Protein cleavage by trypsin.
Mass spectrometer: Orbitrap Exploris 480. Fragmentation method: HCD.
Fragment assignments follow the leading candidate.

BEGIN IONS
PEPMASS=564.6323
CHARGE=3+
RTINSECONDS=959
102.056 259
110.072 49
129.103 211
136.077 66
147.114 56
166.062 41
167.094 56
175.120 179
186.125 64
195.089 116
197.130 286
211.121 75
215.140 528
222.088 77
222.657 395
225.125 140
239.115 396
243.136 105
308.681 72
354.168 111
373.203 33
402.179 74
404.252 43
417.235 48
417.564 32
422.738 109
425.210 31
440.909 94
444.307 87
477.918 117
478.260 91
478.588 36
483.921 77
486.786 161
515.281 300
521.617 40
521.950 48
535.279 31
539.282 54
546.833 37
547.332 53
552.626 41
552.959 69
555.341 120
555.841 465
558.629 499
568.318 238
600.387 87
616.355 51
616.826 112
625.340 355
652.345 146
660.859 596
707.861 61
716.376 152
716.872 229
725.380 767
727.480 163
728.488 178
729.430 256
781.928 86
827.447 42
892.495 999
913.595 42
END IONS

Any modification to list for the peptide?
Nope.

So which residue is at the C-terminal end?
Arginine, symbol R.

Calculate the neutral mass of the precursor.
A neutral mass of 1690.875 Da follows from (m/z − 1.00728) × 3.

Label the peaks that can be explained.
- a1, 102.06
- immonium Y, 136.08
- y1, 175.12
- a2, 215.14
- y3²⁺, 222.66
- b2-H2O, 225.13
- b2, 243.14
- y5²⁺, 308.68
- b3-H2O, 354.17
- y6²⁺, 373.20
- y7²⁺, 422.74
- b4-H2O, 425.21
- y11³⁺, 440.91
- y3, 444.31
- y12³⁺, 483.92
- y8²⁺, 486.79
- y13³⁺, 521.62
- y13³⁺ 13C, 521.95
- p-H2O³⁺, 558.63
- y9²⁺, 568.32
- y5, 616.36
- y10-NH3²⁺, 616.83
- y10²⁺, 625.34
- y11-NH3²⁺, 652.35
- y11²⁺, 660.86
- y12-H2O²⁺, 716.38
- y12-NH3²⁺, 716.87
- y12²⁺, 725.38
- y13²⁺, 781.93
- y7-NH3, 827.45

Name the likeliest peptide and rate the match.
ELEANYKVEGDLRR - near certain